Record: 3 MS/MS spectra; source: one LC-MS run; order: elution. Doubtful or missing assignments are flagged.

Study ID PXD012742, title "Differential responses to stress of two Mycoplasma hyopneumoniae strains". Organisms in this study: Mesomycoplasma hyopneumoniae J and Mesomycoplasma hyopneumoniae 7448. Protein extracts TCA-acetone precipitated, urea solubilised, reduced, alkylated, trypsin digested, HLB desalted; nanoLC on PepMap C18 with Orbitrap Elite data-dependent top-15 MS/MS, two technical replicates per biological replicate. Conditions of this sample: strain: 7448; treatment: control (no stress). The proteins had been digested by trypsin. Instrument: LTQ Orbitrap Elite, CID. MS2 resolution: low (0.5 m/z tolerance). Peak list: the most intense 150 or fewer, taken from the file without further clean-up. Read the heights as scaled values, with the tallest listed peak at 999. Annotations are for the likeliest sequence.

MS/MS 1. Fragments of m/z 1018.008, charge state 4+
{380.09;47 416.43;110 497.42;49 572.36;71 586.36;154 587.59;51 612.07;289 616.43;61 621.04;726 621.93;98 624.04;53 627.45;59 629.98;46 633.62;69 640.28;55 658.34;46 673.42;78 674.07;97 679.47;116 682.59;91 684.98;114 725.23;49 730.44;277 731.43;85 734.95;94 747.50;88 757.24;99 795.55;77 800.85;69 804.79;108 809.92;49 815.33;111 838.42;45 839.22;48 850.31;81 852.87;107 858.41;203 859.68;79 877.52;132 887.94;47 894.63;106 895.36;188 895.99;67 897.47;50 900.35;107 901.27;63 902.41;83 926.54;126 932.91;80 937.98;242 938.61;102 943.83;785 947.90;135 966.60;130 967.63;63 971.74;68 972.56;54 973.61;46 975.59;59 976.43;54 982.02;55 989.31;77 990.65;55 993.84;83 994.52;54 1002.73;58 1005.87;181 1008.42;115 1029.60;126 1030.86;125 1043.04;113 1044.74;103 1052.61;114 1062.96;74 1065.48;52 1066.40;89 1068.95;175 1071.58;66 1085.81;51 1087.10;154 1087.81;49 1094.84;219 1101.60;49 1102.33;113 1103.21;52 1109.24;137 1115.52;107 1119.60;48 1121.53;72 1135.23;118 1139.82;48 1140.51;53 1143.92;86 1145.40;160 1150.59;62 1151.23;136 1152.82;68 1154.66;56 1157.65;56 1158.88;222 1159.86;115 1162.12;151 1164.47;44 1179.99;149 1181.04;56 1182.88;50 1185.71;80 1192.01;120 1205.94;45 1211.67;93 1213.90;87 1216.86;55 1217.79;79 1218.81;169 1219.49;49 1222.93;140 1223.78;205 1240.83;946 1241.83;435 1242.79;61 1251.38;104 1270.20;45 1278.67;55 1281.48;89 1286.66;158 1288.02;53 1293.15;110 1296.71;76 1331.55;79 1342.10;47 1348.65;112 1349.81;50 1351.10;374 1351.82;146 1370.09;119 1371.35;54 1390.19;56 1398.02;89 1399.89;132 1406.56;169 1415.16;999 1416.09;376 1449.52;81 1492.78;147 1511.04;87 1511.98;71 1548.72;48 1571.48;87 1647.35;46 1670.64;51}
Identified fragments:
* 416.43 = y3
* 586.36 = y5
* 621.04 = y13(2+)
* 673.42 = y6
* 684.98 = y14(2+)
* 730.44 = y7
* 731.43 = y7 iso1
* 747.50 = b6
* 858.41 = y8
* 877.52 = y17(2+)
* 902.41 = b16(2+)
* 943.83 = b24(3+)
* 966.60 = b17(2+)
* 975.59 = b8
* 1005.87 = y19(2+)
* 1029.60 = y10
* 1030.86 = b18(2+)
* 1094.84 = b19(2+)
* 1158.88 = b20(2+)
* 1162.12 = b32(3+)
* 1218.81 = b34(3+)
* 1222.93 = b21(2+)
* 1240.83 = y13
* 1241.83 = y13 iso1
* 1281.48 = y35(3+)
* 1286.66 = b22(2+)
* 1348.65 = y25(2+)
* 1351.10 = b23(2+)
* 1415.16 = b24(2+)
First choice: NIDKYLNNKGNVSSQQQQQQQQQ(deam)QPGGGNQGSGLIQR - 0.15; alternatively NIDKYLNNKGNVSSQQQ(deam)QQQQQQQPGGGNQGSGLIQR - 0.10; alternatively NIDKYLNNKGNVSSQQQQQQQ(deam)QQQPGGGNQGSGLIQR - 0.10; alternatively NIDKYLNNKGNVSSQQQQ(deam)QQQQQQPGGGNQGSGLIQR - 0.10
These differ only in where the modification sits.

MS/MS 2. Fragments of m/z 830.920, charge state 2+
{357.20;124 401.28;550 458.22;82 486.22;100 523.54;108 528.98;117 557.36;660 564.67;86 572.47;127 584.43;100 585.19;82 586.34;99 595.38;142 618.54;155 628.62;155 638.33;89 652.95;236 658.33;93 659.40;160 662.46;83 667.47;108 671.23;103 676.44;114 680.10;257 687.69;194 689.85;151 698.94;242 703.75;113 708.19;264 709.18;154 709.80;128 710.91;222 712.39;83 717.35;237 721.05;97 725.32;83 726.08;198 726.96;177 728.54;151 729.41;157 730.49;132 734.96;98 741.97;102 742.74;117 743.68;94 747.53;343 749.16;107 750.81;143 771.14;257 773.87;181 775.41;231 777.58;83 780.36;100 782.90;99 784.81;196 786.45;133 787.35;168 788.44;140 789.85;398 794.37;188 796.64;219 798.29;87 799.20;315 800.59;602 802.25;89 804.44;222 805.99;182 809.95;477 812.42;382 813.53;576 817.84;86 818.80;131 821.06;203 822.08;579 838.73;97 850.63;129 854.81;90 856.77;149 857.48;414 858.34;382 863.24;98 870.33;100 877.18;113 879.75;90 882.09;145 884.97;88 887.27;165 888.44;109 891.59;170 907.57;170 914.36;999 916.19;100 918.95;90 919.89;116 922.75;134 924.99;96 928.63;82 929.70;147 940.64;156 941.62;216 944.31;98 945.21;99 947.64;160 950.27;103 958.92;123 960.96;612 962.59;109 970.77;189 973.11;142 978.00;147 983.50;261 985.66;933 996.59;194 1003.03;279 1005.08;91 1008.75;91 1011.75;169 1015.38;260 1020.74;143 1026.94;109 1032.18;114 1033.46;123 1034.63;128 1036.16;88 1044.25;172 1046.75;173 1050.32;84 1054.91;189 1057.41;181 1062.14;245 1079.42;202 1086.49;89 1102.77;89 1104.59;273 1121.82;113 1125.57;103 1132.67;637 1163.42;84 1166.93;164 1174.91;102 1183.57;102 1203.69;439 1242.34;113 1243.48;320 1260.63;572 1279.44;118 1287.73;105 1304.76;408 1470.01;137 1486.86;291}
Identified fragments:
* 357.20 = b3
* 401.28 = y3
* 458.22 = b4
* 557.36 = y5
* 628.62 = y6
* 658.33 = b6-18
* 659.40 = b6-17
* 676.44 = b6
* 729.41 = b7-18
* 747.53 = b7
* 786.45 = b8-18
* 804.44 = b8
* 822.08 = p-18(2+)
* 857.48 = y8
* 914.36 = y9
* 985.66 = y10
* 1033.46 = b10
* 1086.49 = b11-18
* 1104.59 = b11
* 1132.67 = y11
* 1203.69 = y12
* 1260.63 = b13
* 1304.76 = y13
* 1486.86 = b15
First choice: NLQ(deam)TAM(ox)AGDNAGVLLR - 0.75; alternatively N(deam)LQTAM(ox)AGDNAGVLLR - 0.25
These differ only in where the modification sits.

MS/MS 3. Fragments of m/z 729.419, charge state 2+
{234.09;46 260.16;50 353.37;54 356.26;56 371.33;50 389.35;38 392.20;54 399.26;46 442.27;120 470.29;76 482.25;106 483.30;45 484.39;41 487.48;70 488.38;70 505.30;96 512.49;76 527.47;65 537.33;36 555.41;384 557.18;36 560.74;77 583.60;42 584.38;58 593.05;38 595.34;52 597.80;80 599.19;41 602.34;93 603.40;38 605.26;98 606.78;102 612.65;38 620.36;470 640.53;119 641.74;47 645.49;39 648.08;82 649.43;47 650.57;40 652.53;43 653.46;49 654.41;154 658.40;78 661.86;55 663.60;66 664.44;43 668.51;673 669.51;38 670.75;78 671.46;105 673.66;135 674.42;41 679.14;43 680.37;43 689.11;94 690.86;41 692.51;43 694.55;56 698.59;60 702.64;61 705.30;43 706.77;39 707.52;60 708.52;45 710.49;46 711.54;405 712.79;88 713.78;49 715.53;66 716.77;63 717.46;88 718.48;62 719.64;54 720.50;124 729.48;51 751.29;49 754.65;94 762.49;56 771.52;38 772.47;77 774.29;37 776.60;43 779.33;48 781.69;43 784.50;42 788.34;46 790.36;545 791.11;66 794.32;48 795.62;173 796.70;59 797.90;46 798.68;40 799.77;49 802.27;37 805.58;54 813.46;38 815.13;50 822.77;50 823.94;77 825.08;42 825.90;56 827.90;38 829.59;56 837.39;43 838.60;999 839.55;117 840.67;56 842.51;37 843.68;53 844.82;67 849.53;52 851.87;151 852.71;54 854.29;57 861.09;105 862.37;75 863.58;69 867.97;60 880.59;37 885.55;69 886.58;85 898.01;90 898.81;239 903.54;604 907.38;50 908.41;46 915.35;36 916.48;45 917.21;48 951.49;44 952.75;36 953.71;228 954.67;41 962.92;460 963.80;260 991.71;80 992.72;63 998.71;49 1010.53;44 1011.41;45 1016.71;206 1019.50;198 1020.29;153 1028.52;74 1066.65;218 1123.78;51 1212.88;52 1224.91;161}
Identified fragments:
* 234.09 = y2
* 392.20 = y4
* 442.27 = b4
* 505.30 = y5
* 537.33 = b5-18
* 555.41 = b5
* 602.34 = y6-18
* 620.36 = y6
* 640.53 = a6
* 668.51 = b6
* 669.51 = b6 iso1
* 707.52 = b7-18
* 720.50 = p-18(2+)
* 772.47 = y8-18
* 790.36 = y8
* 838.60 = b8
* 839.55 = b8 iso1
* 885.55 = y9-18
* 886.58 = y9-17
* 903.54 = y9
* 953.71 = b9
* 954.67 = b9 iso1
* 1016.71 = y10
* 1066.65 = b10
* 1123.78 = b11
* 1224.91 = b12
First choice: AKEIILGIDLGTTN - 0.99
Bond coverage: 8 of 13